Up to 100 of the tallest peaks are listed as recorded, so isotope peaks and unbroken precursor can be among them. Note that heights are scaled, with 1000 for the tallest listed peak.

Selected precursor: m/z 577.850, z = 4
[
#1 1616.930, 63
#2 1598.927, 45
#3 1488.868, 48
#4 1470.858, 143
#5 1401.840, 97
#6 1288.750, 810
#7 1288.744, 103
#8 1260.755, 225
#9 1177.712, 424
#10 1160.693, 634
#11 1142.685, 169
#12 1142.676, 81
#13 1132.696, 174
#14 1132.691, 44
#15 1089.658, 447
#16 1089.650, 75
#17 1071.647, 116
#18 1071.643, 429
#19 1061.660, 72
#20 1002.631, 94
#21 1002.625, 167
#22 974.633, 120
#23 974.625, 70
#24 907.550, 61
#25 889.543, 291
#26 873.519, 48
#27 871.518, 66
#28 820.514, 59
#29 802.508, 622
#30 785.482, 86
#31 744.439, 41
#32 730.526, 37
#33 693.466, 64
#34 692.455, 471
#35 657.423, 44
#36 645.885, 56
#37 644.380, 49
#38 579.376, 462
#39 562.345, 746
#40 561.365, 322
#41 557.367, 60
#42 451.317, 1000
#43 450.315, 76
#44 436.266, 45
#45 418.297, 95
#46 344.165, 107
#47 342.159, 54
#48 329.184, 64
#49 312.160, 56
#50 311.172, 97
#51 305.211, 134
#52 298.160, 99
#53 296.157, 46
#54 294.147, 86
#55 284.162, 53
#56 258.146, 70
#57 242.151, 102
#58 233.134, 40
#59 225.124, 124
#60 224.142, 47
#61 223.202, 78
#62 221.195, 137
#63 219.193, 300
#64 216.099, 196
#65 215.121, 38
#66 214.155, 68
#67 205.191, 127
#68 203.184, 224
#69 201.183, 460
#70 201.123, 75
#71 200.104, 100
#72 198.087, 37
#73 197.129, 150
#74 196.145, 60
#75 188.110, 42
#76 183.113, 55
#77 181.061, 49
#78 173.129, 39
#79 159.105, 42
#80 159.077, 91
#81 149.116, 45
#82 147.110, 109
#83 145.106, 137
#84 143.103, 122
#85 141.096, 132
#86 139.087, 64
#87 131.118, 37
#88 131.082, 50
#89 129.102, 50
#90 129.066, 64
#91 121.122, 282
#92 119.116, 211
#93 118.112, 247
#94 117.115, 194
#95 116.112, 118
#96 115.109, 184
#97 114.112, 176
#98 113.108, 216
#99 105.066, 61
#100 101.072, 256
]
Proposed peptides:
- [iTRAQ8plex]-IRIDSLSAQLSQLQK[iTRAQ8plex] [0.99]
Theoretical neutral mass: 2307.3736 Da
Backbone bonds with an ion: 11 of 14
Taxon: Homo sapiens
Residues the ladder does not order: R2-D4, L13-Q14
Peaks accounted for:
101.07 → imm. Q
113.11 → reporter ion
114.11 → reporter ion
115.11 → reporter ion
116.11 → reporter ion
117.12 → reporter ion
118.11 → reporter ion
119.12 → reporter ion
121.12 → reporter ion
131.08 → internal SA-CO
159.08 → internal SA
173.13 → internal SL-CO
183.11 → internal SL-H2O
198.09 → internal SQ-H2O
200.10 → internal AQ
201.12 → internal SL
214.16 → internal QL-CO
216.10 → internal SQ
242.15 → internal QL
305.21 → tag ion
311.17 → internal QLS-H2O
329.18 → internal QLS
418.30 → b1
436.27 → b5-H2O²⁺
451.32 → y1
557.37 → b2-NH3
561.37 → y2-H2O
562.35 → y2-NH3
692.46 → y3
785.48 → b4-NH3
802.51 → b4
820.51 → y4
889.54 → b5
907.55 → y5
974.63 → a6
1002.63 → b6
1061.66 → a7
1071.65 → b7-H2O
1089.66 → b7
1132.70 → a8
1142.69 → b8-H2O
1160.69 → b8
1260.76 → a9
1288.75 → b9
1401.84 → b10
1470.86 → b11-H2O
1488.87 → b11
1598.93 → b12-H2O
1616.93 → b12

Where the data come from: The biological source of the sample is Homo sapiens. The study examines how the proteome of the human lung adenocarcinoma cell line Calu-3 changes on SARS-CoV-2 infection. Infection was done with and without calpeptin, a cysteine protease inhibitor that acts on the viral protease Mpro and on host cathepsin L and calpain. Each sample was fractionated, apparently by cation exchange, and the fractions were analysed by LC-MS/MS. Recorded for this sample: strain: Calu-3; material: cells. Digestion of the proteins employed trypsin. Recorded on TripleTOF 5600.